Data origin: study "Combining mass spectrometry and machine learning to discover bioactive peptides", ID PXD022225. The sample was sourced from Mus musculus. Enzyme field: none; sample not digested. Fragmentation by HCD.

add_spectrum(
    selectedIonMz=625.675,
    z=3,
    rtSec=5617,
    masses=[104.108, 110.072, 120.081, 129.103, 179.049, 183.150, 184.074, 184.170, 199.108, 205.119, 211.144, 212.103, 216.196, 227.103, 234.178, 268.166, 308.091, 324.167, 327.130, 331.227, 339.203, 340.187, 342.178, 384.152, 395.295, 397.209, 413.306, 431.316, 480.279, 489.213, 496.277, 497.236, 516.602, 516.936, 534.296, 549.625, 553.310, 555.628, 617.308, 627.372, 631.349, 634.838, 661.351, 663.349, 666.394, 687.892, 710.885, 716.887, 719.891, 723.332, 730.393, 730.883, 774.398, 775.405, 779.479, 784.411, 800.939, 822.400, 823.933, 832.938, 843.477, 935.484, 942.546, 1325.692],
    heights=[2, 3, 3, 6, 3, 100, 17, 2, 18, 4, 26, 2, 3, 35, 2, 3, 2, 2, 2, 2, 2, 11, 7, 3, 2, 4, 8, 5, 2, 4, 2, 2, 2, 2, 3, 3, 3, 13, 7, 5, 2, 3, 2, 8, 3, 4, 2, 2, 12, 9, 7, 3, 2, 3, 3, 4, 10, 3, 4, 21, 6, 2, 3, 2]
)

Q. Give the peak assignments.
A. 205.119 is y2 +SV, 342.178 is y3 +H, 489.213 is y4 +M[+15.9949], 617.308 is y5 +K, 730.393 is y6 +L, 843.477 is y7 +L, 942.546 is y8 +V, 634.838 is y11^2+ +PND, 1325.692 is y12 +G, 663.349 is y12^2+, 719.891 is y13^2+ +L, 784.411 is y14^2+ +E, 832.938 is y15^2+ +P, 555.628 is y15^3+, 211.144 is b2 +PI, 324.167 is y3-H2O, 553.310 is y5-CH4SO, 666.394 is y6-CH4SO, 779.479 is y7-CH4SO, 631.349 is y12-CH4SO^2+, 687.892 is y13-CH4SO^2+, 710.885 is y13-H2O^2+, 775.405 is y14-H2O^2+, 800.939 is y15-CH4SO^2+, 823.933 is y15-H2O^2+, 183.150 is a2, 199.108 is int PE-CO, 212.103 is int PN, 227.103 is int PE, 268.166 is int LGP, 327.130 is int PND, 340.187 is int IPE, 384.152 is int GPND, 397.209 is int PELG, 110.072 is immonium H

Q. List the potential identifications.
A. PIPELGPNDVLLKM[+15.9949]HSV
Posterior probability: 99%